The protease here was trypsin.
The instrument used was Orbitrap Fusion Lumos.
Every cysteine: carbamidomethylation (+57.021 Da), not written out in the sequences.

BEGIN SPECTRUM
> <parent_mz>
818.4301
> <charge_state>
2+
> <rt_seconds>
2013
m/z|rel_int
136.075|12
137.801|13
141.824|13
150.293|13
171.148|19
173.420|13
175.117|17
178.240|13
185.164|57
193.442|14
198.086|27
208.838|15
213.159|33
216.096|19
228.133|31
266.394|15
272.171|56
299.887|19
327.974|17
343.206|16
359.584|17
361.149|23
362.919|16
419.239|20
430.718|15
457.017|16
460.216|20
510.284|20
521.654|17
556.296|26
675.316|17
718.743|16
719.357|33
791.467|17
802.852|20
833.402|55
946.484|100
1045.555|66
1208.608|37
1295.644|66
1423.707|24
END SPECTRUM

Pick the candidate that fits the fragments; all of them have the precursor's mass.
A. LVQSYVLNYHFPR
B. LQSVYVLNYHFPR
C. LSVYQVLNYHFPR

Final answer: A, LVQSYVLNYHFPR.

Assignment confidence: 0.99
Matched peaks:
ion	m/z
y7	946.484
y8	1045.555
y10	1295.644
a2	185.164
y2	272.171
y6	833.402
y9	1208.608
b2	213.159
y5	719.357
int. VQ	228.133
int. QS-H2O	198.086
y4	556.296
y11	1423.707
y3	419.239
int. QS	216.096
y1	175.117
immonium Y	136.075